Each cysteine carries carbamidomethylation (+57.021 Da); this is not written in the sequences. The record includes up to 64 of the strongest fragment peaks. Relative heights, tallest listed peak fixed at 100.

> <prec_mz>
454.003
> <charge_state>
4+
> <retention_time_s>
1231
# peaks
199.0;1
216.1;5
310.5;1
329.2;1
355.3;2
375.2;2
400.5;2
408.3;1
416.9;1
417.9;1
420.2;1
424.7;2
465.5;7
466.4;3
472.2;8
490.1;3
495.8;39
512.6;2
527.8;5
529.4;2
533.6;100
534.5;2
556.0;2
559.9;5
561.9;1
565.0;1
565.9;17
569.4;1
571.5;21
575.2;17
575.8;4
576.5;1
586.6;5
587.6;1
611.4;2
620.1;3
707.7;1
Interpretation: TNLANNKKPEKEASLR, probability 99%
Chemical formula: C76H133N25O26
Calculated mass: 1811.9854 Da
Matched intensity: 74%
Precursor neutral mass: 1811.983 Da
Residues the ladder does not order: N5-K7, P9-K11, E12-R16
Explained peaks: 216.1 (b2) | 465.5 (y8^2) | 472.2 (y12^3) | 495.8 (y13^3) | 529.4 (y9^2) | 533.6 (y14^3) | 571.5 (y15^3) | 575.2 (y5) | 620.1 (b11^2)

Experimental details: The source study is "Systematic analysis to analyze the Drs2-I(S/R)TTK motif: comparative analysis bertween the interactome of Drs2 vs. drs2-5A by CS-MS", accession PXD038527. Sample: Saccharomyces cerevisiae. Sample conditions: material: cells; treatment: DSSO crosslinking 2.5 mM; extract: GFP-Trap pull-down. Protease: trypsin. Acquisition details: instrument LTQ Orbitrap Velos, fragmentation CID. Expect fragment mass errors of up to 0.5 m/z.